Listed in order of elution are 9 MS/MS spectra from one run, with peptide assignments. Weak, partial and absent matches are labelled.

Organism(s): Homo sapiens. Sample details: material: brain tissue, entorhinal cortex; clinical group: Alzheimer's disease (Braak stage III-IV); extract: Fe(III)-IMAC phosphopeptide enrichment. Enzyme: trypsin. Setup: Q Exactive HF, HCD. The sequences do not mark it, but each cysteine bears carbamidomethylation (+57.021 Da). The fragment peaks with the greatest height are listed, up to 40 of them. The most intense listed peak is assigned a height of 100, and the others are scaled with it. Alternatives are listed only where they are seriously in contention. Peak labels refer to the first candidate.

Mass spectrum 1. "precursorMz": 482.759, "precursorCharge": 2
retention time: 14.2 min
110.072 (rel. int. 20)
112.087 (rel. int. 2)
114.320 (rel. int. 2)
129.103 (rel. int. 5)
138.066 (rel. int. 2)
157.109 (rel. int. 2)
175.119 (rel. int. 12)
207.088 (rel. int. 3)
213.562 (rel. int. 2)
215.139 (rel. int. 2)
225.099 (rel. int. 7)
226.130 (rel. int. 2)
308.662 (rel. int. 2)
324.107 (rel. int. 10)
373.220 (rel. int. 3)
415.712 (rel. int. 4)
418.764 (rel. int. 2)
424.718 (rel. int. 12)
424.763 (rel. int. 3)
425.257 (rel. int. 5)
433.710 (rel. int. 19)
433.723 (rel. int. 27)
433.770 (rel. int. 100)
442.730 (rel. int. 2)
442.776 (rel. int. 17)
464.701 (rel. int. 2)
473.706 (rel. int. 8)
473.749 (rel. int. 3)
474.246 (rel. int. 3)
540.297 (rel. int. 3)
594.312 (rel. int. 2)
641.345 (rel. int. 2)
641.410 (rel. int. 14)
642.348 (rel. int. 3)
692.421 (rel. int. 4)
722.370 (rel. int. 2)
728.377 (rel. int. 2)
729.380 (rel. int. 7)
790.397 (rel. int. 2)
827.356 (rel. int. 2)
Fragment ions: y1+ +R 175.119; y6+ 641.410; b2+ +RS[+79.9663] 324.107; b7+ 790.397; y1-H2O+ 157.109; b2-H3PO4+ 226.130; b7-H3PO4+ 692.421; precursor-H3PO4++ 433.770; precursor-H2O++ 473.749; precursor-NH3++ 474.246; R-NH3 immonium 112.087
Candidate peptides: {"RS[+79.9663]PGAIKR": "85%"}

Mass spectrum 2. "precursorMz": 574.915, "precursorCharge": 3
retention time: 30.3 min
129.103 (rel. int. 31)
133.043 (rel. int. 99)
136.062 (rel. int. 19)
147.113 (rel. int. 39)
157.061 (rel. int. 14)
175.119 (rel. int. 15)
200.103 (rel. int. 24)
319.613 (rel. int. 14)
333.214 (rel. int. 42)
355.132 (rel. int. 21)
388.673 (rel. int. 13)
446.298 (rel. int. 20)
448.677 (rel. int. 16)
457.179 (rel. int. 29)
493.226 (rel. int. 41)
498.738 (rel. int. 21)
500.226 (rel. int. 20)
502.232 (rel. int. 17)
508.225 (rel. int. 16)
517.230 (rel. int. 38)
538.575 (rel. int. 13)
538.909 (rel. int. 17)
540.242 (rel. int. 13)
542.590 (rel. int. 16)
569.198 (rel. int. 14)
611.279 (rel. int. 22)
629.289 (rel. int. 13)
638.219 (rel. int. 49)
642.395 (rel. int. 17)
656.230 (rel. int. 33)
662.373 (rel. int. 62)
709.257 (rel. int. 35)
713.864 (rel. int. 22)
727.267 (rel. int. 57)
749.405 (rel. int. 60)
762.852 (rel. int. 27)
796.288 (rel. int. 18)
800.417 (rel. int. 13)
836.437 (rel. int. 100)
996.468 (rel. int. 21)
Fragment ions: y1+ +K 147.113; y3+ +SV 333.214; y4+ +I 446.298; y6+ +SE 662.373; y7+ +S 749.405; y8+ +S 836.437; y9+ +C 996.468; y9++ 498.738; b5+ 569.198; b6+ +S 656.230; b7+ +A 727.267; y1-H2O+ 129.103; b6-H2O+ 638.219; b6-H2O++ 319.613; b7-H3PO4+ 629.289; b7-H2O+ 709.257; C(cam) immonium 133.043
Candidate peptides: {"KS[+79.9663]SDASACSSSEISVK": "60%", "KSS[+79.9663]DASACSSSEISVK": "40%"}

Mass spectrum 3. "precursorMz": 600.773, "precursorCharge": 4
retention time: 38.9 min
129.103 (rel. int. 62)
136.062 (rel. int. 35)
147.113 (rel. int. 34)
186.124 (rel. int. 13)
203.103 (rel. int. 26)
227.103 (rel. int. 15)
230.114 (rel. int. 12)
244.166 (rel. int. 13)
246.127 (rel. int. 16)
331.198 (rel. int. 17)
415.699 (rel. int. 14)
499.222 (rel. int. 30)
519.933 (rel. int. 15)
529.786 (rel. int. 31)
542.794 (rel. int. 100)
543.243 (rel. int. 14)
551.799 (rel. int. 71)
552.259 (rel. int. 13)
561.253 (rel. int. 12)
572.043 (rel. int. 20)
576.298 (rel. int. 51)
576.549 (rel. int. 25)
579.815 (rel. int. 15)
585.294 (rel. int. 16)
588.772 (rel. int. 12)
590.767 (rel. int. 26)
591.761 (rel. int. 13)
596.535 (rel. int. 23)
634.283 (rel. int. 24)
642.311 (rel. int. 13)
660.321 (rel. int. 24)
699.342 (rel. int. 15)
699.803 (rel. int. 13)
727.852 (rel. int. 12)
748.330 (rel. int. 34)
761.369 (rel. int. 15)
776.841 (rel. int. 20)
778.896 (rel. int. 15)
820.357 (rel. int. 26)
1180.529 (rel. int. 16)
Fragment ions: y1+ +K 147.113; y3+ +PS 331.198; y11+ 1180.529; y11++ 590.767; y12++ +S 634.283; y13++ +M 699.803; y14++ +P 748.330; y14+++ 499.222; y15++ +G 776.841; y16++ +S 820.357; b5+ 561.253; b6+ +V 660.321; b7+ +T 761.369; y1-H2O+ 129.103; y12-H3PO4++ 585.294; y14-H3PO4++ 699.342; y15-H3PO4++ 727.852; b2-NH3+ 227.103; b5-H2O+ 543.243; b6-H2O+ 642.311; b8-H2O++ 415.699
Candidate peptides: {"DKTESVTSGPMSPEGS[+79.9663]PSKSPSK": "45%", "DKTESVTSGPMSPEGSPSKS[+79.9663]PSK": "35%", "DKTESVTSGPMSPEGSPS[+79.9663]KSPSK": "10%"}

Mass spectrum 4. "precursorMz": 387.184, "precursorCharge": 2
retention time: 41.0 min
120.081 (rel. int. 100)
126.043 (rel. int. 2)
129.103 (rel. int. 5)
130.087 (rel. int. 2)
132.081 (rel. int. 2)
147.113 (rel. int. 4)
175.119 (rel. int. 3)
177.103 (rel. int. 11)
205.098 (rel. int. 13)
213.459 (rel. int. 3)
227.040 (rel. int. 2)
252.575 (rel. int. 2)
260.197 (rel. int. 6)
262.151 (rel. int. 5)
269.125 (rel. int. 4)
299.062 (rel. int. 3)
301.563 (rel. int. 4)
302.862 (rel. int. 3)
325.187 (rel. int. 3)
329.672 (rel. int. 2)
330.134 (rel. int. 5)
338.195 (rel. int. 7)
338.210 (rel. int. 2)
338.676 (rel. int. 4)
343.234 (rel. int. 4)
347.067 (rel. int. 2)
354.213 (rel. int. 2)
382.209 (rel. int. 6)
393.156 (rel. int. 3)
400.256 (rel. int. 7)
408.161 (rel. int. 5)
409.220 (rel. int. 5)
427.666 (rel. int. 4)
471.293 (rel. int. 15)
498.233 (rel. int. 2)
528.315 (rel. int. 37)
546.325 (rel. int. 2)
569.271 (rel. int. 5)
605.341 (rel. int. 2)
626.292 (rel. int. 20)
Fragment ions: y1+ +K 147.113; y2+ +L 260.197; y4+ +GT[+79.9663] 498.233; y5+ +A 569.271; y6+ +G 626.292; b2+ +FG 205.098; y1-H2O+ 129.103; y1-NH3+ 130.087; y3-H3PO4+ 343.234; y4-H3PO4+ 400.256; y5-H3PO4+ 471.293; y6-H3PO4+ 528.315; a2+ 177.103; precursor-H3PO4++ 338.195; F immonium 120.081
Candidate peptides: {"FGAGT[+79.9663]LK": "99%"}

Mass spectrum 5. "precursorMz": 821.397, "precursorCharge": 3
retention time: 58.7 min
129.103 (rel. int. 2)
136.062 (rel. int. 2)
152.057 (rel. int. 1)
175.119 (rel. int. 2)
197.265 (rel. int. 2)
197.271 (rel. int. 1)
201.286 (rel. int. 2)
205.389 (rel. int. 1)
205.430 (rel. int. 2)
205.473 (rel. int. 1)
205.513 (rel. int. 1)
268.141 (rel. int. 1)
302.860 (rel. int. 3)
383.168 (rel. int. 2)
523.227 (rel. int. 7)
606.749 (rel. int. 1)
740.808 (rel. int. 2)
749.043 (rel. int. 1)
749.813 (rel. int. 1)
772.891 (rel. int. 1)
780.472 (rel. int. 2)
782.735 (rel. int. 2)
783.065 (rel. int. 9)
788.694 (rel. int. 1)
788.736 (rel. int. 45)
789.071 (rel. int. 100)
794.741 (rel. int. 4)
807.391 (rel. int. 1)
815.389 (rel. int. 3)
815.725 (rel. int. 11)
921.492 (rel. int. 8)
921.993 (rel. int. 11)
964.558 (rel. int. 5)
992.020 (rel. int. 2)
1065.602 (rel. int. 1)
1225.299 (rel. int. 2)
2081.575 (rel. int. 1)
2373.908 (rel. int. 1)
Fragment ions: y1+ +R 175.119; y8+ 780.472; y10+ +PS 964.558; y11+ +T 1065.602; y19++ 921.492; b2+ +[-17.0265]-QR 268.141; b3+ +D 383.168; b11++ 606.749; b14++ +GQT 749.813; b5-H3PO4+ 523.227; b14-H2O++ 740.808; precursor-H3PO4+++ 788.736; precursor-H2O+++ 815.389; precursor-NH3+++ 815.725; precursor-H3PO4+++ 13C 789.071; y19++ 13C 921.993
Candidate peptides: {"[-17.0265]-QRDAS[+79.9663]PGRGSHGQTPSPGALPLGR": "90%"}

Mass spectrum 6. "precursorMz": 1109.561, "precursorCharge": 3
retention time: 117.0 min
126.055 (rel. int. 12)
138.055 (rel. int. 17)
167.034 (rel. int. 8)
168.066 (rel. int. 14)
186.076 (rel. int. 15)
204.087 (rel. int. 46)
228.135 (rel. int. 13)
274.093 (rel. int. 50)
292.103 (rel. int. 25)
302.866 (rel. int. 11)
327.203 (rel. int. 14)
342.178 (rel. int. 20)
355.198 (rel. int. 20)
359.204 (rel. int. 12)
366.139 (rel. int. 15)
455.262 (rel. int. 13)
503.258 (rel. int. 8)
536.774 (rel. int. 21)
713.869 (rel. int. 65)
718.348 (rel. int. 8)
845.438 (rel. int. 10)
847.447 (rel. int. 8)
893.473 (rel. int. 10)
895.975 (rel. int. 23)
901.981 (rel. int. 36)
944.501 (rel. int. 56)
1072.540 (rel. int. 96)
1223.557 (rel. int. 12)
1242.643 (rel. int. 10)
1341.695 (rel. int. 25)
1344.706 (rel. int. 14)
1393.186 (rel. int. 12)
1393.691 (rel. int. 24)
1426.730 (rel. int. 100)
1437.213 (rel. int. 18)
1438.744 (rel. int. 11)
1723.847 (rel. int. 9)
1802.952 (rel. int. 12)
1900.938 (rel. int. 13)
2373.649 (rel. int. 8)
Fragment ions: y3+ +PSR 359.204; y5+ +GS 503.258; y7+ +QS 718.348; y11+ 1072.540; y11++ 536.774; y13+ +GL 1242.643; y15+ +PS 1426.730; y15++ 713.869; y18++ +PGL 847.447; y19++ +P 895.975; y29++ 1393.186; b2+ +LN 228.135; b3+ +N 342.178; b4+ +L 455.262; b9+ 944.501; b19+ 1900.938; b14-H3PO4+ 1341.695; b15-H3PO4+ 1438.744; b18-H3PO4++ 845.438; b19-H3PO4+ 1802.952; b19-H3PO4++ 901.981; int. GLPS 355.198; y29++ 13C 1393.691
Candidate peptides: {"LNNLSPAPHLASGS[+79.9663]PPPGLPSGLPSGLQSGSPSR": "40%", "LNNLS[+79.9663]PAPHLASGSPPPGLPSGLPSGLQSGSPSR": "25%", "LNNLSPAPHLAS[+79.9663]GSPPPGLPSGLPSGLQSGSPSR": "20%"}

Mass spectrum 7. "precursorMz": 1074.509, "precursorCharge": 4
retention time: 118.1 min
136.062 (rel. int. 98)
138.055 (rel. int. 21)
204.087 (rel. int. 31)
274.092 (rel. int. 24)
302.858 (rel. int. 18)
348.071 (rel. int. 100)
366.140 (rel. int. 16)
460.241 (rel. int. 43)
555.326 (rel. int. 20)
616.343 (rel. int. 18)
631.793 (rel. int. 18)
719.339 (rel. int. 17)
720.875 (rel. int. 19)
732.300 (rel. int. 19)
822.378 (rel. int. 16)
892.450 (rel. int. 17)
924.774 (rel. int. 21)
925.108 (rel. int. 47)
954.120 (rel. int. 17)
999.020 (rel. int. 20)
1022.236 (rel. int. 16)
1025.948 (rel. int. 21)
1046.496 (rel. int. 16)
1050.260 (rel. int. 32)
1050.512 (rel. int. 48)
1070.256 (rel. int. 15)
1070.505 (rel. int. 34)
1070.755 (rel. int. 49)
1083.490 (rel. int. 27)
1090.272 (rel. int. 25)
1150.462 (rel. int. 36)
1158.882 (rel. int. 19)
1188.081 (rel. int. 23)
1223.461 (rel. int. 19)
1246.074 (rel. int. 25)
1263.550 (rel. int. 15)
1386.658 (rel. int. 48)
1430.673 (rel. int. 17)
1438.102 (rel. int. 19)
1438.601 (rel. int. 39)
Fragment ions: y6+ 616.343; y12++ 631.793; y26++ 1386.658; y26+++ 924.774; y32+++ 1158.882; precursor-NH3++++ 1070.256; y26+++ 13C 925.108; precursor-NH3++++ 13C 1070.505; precursor-NH3++++ 13C2 1070.755
Candidate peptides: {"NPGSTNHIPFLEESPCGSQISSEHSVIKPPLGDS[+79.9663]PGSLSR": "60%"}

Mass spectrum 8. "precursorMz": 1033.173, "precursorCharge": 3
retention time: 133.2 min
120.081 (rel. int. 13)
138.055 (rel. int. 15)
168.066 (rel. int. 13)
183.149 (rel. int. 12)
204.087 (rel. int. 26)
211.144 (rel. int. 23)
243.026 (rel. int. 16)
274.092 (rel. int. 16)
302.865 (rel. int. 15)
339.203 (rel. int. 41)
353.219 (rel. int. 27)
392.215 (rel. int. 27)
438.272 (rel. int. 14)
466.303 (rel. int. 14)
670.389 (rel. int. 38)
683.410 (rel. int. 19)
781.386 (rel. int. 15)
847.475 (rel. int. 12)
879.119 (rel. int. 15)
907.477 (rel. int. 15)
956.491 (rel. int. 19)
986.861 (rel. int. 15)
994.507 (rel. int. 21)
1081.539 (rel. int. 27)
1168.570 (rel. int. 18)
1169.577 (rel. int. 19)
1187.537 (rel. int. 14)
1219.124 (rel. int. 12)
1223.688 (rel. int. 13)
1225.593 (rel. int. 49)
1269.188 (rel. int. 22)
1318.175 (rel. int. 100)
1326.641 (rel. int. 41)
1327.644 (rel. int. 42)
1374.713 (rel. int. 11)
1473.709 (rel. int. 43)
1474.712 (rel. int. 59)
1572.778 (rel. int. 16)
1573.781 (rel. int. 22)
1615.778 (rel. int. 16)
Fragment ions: y4+ 392.215; y9+ 907.477; y10+ +S 994.507; y11+ +S 1081.539; y12+ +S 1168.570; y13+ +G 1225.593; y14+ +T 1326.641; y15+ +F 1473.709; y16+ +V 1572.778; b7+ 781.386; b10+ +YDQ 1187.537; b7-H3PO4+ 683.410; int. QPL 339.203; int. PLQV 438.272; F immonium 120.081; y12+ 13C 1169.577; y14+ 13C 1327.644; y15+ 13C 1474.712; y16+ 13C 1573.781
Candidate peptides: {"S[+79.9663]KSATLLYDQPLQVFTGSSSSSDLISGTK": "55%", "SKS[+79.9663]ATLLYDQPLQVFTGSSSSSDLISGTK": "15%", "SKSAT[+79.9663]LLYDQPLQVFTGSSSSSDLISGTK": "15%"}

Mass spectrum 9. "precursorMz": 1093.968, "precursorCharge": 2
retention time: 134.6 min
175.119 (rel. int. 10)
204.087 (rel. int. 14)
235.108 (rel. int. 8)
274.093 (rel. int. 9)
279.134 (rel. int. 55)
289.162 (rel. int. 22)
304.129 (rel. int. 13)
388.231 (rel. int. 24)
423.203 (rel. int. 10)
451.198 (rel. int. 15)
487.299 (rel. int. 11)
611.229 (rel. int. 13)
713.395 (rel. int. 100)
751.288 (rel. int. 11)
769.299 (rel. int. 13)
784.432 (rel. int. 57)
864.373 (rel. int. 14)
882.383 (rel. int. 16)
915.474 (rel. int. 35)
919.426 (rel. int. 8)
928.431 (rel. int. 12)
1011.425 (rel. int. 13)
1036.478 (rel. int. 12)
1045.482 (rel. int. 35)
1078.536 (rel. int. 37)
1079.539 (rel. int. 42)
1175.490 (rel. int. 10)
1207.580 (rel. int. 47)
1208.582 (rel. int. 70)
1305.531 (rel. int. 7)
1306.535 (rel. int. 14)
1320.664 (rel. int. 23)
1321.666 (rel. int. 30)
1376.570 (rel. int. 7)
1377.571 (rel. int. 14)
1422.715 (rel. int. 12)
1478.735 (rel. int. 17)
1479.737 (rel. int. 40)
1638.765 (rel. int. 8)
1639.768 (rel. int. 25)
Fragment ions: y1+ +R 175.119; y2+ +N 289.162; y3+ +V 388.231; y4+ +V 487.299; y6+ +PE 713.395; y7+ +A 784.432; y8+ +M 915.474; y9+ +Y 1078.536; y10+ +E 1207.580; y11+ +I 1320.664; y13+ +GT 1478.735; y14+ +C 1638.765; b2+ +AY 235.108; b3-H3PO4+ 304.129; b4-H3PO4+ 451.198; b5-H3PO4+ 611.229; b7-H3PO4+ 769.299; b8-H3PO4+ 882.383; b9-H3PO4+ 1011.425; b11-H3PO4+ 1305.531; b12-H3PO4+ 1376.570; y9+ 13C 1079.539; y11+ 13C 1321.666
Candidate peptides: {"AYS[+79.9663]FCGTIEYMAPEVVNR": "99%"}